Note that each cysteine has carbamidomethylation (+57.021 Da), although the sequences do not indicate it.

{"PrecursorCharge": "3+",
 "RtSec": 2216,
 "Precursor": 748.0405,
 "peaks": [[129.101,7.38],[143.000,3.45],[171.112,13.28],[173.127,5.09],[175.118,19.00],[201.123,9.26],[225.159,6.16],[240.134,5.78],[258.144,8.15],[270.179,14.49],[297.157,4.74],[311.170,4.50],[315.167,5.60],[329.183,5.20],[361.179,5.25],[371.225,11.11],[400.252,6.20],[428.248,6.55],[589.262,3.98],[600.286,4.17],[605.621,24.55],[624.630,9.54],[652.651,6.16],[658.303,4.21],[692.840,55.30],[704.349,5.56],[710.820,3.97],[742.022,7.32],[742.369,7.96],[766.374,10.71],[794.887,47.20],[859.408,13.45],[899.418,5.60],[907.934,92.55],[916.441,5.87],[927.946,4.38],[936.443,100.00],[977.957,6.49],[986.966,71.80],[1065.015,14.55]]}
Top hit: LGVTGPEGFPQSRPESLEADR
Certainty: confident
Could also be: none
Molecular formula: C96H152N28O34
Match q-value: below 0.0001
Protein match: Protein unc-33 (unc-33, Q01630)
Location: 521-541
Species: Caenorhabditis elegans
Order not fixed by the main ion series: P10-R13, P14-E18, A19-D20
Annotated peaks:
171.11: b2
173.13: VT-CO internal
175.12: y1
201.12: VT internal
240.13: GVT-H2O internal
258.14: GVT internal
270.18: b3
315.17: GVTG internal
361.18: y3
371.23: b4
400.25: a5
428.25: b5
692.84: y12++
742.37: precursor-NH3+++
766.37: y13++
794.89: y14++
859.41: y15++
907.93: y16++
916.44: y8
936.44: y17++
977.96: y18-H2O++
986.97: y18++
1065.02: y20++

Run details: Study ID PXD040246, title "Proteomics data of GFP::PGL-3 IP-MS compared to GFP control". The sample derives from Caenorhabditis elegans. Cleaved with trypsin. Run on Orbitrap Exploris 480, fragmented with HCD.